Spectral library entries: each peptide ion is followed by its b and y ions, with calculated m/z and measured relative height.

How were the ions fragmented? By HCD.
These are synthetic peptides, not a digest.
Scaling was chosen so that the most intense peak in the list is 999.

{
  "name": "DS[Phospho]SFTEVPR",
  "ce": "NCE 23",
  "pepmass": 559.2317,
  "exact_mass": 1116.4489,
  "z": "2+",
  "mz": [175.119,272.172,283.033,370.065,371.240,374.703,500.283,517.133,601.330,618.181,747.223,748.399,835.431,846.292],
  "intensity": [40,709,100,30,340,20,420,50,999,10,30,280,140,30],
  "assignment": ["y1","y2","b2","b3","y3","y6²⁺","y4","b4","y5","b5","b6","y6","y7","b7"]
}

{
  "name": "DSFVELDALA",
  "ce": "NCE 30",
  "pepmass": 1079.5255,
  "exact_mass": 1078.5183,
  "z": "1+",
  "mz": [203.066,203.139,350.135,449.203,578.246,691.330,806.357,877.394],
  "intensity": [76,51,999,835,746,266,164,215],
  "assignment": ["b2","y2","b3","b4","b5","b6","b7","b8"]
}

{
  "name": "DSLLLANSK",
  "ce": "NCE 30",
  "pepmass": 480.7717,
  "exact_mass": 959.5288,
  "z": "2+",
  "mz": [147.113,203.066,234.145,316.150,323.200,348.188,419.225,429.234,532.309,645.393,758.477],
  "intensity": [30,220,140,280,10,210,509,80,999,859,190],
  "assignment": ["y1","b2","y2","b3","y6²⁺","y3","y4","b4","y5","y6","y7"]
}

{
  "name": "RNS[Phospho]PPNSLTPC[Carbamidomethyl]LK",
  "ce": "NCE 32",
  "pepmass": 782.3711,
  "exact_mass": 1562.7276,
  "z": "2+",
  "mz": [147.113,260.197,271.151,420.228,438.150,517.280,524.235,618.328,946.414,1047.462,1126.593,1304.545],
  "intensity": [250,160,190,90,290,999,60,230,70,200,969,60],
  "assignment": ["y1","y2","b2","y3","b3","y4","b9²⁺","y5","b8","b9","y10","b11"]
}

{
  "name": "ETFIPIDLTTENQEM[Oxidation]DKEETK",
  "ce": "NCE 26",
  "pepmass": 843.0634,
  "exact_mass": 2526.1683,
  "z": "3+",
  "mz": [147.113,231.098,248.160,377.203,378.166,491.250,634.341,799.846,856.388,913.902,970.444,1018.970,1075.512,1075.994,1149.046,1267.547,1497.637,1598.685],
  "intensity": [20,30,20,10,130,30,20,30,30,80,30,999,70,40,40,20,10,10],
  "assignment": ["y1","b2","y2","y3","b3","b4","y5","y13²⁺","y14²⁺","y15²⁺","y16²⁺","y17²⁺","y18²⁺","b18²⁺","y19²⁺","y10","y12","y13"]
}

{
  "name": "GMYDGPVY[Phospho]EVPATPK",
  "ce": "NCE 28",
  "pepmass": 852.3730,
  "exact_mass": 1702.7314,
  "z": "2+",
  "mz": [147.113,189.069,244.166,345.213,352.133,416.250,467.159,513.303,524.181,542.260,590.786,612.372,619.297,676.810,720.302,741.414,758.342,963.332,984.444,1083.512,1092.374,1180.565,1191.443,1237.586,1352.613,1460.580,1515.677],
  "intensity": [50,140,539,120,50,30,50,999,40,10,539,140,360,70,30,150,100,10,300,70,30,280,70,270,140,10,10],
  "assignment": ["y1","b2","y2","y3","b3","y4","b4","y5","b5","y9²⁺","y10²⁺","y6","y11²⁺","y12²⁺","b7","y7","y13²⁺","b8","y8","y9","b9","y10","b10","y11","y12","b13","y13"]
}